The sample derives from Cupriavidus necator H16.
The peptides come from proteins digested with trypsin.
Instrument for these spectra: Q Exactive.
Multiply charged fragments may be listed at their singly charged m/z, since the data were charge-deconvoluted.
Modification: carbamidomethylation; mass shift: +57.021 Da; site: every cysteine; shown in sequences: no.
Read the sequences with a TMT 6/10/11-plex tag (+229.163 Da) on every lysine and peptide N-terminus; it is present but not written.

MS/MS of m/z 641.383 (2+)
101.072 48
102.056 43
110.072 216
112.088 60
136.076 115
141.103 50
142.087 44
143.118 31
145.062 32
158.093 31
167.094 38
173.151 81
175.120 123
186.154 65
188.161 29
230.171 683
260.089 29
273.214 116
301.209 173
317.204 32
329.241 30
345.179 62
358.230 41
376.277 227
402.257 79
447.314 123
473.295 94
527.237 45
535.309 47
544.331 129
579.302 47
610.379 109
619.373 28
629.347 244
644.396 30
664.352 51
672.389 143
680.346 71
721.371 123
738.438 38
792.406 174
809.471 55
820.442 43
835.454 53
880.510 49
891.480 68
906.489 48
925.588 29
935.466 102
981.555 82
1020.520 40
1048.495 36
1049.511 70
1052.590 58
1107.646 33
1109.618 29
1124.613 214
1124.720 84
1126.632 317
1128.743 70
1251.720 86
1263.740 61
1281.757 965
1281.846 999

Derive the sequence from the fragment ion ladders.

Neutral mass 1280.751 Da (precursor m/z 641.383, 2+).

y ladder from the C-terminus, baseline water + proton = 19.018:
y1 376.277: +357.259 = K(+229.16)
y2 447.314: +71.037 = A
y3 610.379: +163.065 = Y
y4 738.438: +128.059 = Q
y5 809.471: +71.033 = A
y6 880.510: +71.039 = A
y7 981.555: +101.045 = T
Beyond the last y ion, up to the whole peptide (MH+): 300.20 = A with the terminal +229.16

b-ion series, N-terminus onward, starting at 1.007 (a proton):
b1 301.209: +300.202 = A with the terminal +229.16
b2 402.257: +101.048 = T
b3 473.295: +71.038 = A
b4 544.331: +71.036 = A
b5 672.389: +128.058 = Q
b6 835.454: +163.065 = Y
b7 906.489: +71.035 = A
Remaining mass between the last b ion and MH+ - H2O: 357.26 = K(+229.16)

Match: ATAAQYAK, calculated mass 1280.749 Da.

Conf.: confident
Annotated peaks: 101.072 imm(Q) | 136.076 imm(Y) | 230.171 intact tag | 273.214 a1 | 301.209 b1 | 376.277 y1 | 402.257 b2 | 447.314 y2 | 473.295 b3 | 544.331 b4 | 610.379 y3 | 644.396 a5 | 672.389 b5 | 738.438 y4 | 809.471 y5 | 835.454 b6 | 880.510 y6 | 906.489 b7 | 981.555 y7 | 1281.757 parent